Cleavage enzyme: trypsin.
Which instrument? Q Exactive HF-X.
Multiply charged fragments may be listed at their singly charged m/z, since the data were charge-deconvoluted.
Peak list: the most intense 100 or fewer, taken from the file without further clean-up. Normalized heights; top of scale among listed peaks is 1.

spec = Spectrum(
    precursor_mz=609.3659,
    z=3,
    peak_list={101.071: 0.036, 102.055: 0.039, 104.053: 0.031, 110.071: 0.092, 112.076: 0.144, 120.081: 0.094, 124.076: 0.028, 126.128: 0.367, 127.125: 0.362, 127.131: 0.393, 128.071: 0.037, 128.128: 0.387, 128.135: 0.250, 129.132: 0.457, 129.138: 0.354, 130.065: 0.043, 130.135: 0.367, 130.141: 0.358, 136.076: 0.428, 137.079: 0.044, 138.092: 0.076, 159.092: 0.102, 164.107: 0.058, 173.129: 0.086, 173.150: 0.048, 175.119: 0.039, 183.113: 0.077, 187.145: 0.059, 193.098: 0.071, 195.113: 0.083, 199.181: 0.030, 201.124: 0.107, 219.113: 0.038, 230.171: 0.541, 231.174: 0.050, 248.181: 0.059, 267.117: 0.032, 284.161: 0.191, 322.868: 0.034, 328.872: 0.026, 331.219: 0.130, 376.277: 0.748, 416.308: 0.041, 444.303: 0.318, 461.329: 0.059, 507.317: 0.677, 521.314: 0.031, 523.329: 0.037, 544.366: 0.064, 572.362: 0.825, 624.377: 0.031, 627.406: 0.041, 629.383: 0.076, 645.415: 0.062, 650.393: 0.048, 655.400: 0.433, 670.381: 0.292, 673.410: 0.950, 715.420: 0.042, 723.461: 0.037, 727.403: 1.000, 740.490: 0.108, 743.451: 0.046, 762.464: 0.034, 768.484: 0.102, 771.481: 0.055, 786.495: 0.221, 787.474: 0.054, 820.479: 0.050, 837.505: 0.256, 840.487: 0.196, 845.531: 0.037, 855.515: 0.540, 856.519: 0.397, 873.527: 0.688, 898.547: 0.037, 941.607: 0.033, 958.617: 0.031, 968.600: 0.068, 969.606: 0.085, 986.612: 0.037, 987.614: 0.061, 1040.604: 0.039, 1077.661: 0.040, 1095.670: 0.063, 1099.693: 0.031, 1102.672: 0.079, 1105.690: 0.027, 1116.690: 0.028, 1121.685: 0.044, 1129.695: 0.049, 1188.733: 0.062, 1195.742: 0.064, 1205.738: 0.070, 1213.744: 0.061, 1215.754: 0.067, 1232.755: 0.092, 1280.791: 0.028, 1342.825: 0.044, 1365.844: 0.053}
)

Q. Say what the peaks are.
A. y(4) (727.403), b(4) (673.410), b(3) (572.362), y(1) (376.277), b(6) (873.527), y(2) (507.317), intact tag (230.171), b(6)-H2O (855.515), reporter ion (129.132), b(4)-H2O (655.400), Imm-Y (136.076), b(6)-H2O iso1 (856.519), reporter ion (127.131), reporter ion (128.128), reporter ion (130.135), reporter ion (126.128), reporter ion (127.125), reporter ion (130.141), reporter ion (129.138), b(2) (444.303), y(3) (670.381), reporter ion (128.135), b(5) (786.495), y(5) (840.487), b(1) (331.219), int. IS (201.124), b(5)-H2O (768.484), int. IS-CO (173.129), int. IS-H2O (183.113), b(7)-H2O (968.600), a(3) (544.366), a(4) (645.415), intact tag iso1 (231.174), Imm-Y iso1 (137.079), a(2) (416.308), y(7) (1040.604), b(7) (986.612), a(6) (845.531), Imm-Q (101.071), b(8) (1099.693), a(7) (958.617), Imm-M (104.053)

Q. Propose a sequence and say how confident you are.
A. (+229.16)-TLQTISLLGYMK(+229.16)
Estimated probability: 99%
Alternative assignments: nothing close

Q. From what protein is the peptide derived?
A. SWI/SNF-related matrix-associated actin-dependent regulator of chromatin subfamily A member 5 (SMARCA5, O60264), residues 212 to 223.

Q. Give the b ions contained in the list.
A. b1, b2, b3, b4, b5, b6, b7 and b8.

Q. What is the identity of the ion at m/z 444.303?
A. For m/z 444.303, the assignment is b(2): the first 2 residues (TL), charge 1+.

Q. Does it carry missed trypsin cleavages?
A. Count: 0.